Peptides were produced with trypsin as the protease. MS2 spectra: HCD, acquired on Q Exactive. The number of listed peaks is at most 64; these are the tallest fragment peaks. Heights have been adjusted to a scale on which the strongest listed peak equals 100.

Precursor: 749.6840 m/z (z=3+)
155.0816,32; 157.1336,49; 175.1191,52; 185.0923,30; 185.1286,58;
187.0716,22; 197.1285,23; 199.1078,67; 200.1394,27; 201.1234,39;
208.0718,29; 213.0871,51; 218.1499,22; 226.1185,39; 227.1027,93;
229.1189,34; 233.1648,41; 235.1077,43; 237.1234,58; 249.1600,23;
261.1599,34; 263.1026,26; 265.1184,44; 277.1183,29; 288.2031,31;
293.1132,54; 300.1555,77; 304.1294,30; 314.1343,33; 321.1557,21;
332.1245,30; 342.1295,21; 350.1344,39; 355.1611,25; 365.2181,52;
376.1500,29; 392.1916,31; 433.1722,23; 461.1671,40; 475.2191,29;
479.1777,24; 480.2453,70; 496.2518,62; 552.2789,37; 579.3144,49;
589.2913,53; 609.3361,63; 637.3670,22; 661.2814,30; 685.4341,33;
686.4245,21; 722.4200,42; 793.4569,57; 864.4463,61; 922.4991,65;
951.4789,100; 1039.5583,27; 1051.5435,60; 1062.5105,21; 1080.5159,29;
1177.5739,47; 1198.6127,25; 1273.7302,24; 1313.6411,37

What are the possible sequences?
EGYEVTYLDPESN[Deamidated]GLVDFAK
Estimated confidence: 0.95

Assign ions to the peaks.
b(2) = 187.0716, y(2)-H2O = 200.1394, y(2)-NH3 = 201.1234, y(2) = 218.1499, int PES = 314.1343, b(3)-H2O = 332.1245, int DPE = 342.1295, b(3) = 350.1344, y(3) = 365.2181, b(4)-H2O = 461.1671, b(4) = 479.1777, y(4) = 480.2453, y(5) = 579.3144, y(11)++ = 589.2913, b(6)-H2O = 661.2814, y(8) = 864.4463, y(9) = 951.4789, y(10)-H2O = 1062.5105, y(10) = 1080.5159, y(11) = 1177.5739

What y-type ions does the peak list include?
y2, y3, y4, y5, y8, y9, y10 and y11.

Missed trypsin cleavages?
Zero missed sites.

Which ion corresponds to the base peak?
m/z 951.4789 is y(9): the last 9 residues (SNGLVDFAK), charge 1+.

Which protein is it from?
Cysteine desulfurase IscS (iscS, B6EGX5), residues 119 to 138.